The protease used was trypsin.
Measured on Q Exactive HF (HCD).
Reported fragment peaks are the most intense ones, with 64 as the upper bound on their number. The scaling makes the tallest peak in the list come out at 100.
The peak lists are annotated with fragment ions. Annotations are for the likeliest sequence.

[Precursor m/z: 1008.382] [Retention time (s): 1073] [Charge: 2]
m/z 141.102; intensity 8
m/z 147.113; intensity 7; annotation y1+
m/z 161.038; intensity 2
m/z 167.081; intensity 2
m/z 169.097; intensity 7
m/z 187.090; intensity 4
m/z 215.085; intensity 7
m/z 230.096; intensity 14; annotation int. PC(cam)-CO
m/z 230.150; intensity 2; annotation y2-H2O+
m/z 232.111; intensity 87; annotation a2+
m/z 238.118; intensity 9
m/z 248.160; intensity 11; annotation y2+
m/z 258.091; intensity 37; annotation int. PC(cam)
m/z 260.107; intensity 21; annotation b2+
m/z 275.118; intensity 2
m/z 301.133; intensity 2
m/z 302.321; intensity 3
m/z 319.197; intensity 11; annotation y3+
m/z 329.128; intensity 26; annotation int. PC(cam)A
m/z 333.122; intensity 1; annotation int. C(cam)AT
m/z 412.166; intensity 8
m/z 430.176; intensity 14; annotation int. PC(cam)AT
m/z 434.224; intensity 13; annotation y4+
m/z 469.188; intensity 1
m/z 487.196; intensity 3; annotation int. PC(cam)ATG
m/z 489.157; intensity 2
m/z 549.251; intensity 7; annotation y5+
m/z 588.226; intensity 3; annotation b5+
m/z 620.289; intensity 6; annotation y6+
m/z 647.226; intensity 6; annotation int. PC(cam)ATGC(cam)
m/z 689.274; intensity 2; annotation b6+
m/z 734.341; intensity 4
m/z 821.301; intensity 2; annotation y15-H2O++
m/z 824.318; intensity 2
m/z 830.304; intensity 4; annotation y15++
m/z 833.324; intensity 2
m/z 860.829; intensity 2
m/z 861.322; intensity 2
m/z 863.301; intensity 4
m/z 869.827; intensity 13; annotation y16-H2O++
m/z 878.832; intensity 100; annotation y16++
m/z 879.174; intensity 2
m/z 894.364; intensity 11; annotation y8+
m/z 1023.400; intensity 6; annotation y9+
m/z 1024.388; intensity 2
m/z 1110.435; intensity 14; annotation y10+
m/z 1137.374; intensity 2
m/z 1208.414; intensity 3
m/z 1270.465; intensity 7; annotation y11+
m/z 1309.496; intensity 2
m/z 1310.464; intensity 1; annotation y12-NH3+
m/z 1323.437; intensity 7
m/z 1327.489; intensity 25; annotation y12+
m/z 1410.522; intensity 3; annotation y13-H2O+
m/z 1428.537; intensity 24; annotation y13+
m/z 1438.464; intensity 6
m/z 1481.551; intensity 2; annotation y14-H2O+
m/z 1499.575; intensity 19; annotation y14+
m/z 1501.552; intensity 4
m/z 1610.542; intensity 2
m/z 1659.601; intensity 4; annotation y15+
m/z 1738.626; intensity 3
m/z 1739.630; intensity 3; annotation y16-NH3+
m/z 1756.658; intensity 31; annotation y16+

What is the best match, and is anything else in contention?
C(cam)VPC(cam)ATGC(cam)SEC(cam)NADDATK
Confidence: almost certain

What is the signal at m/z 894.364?
m/z 894.364 represents y8+, namely the last 8 residues (CNADDATK), charge 1+.

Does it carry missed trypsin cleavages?
There are none.

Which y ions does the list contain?
y1, y2, y3, y4, y5, y6, y8, y9, y10, y11, y12, y13, y14, y15 and y16.

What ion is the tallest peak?
m/z 878.832: y16++, the last 16 residues (PCATGCSECNADDATK), charge 2+.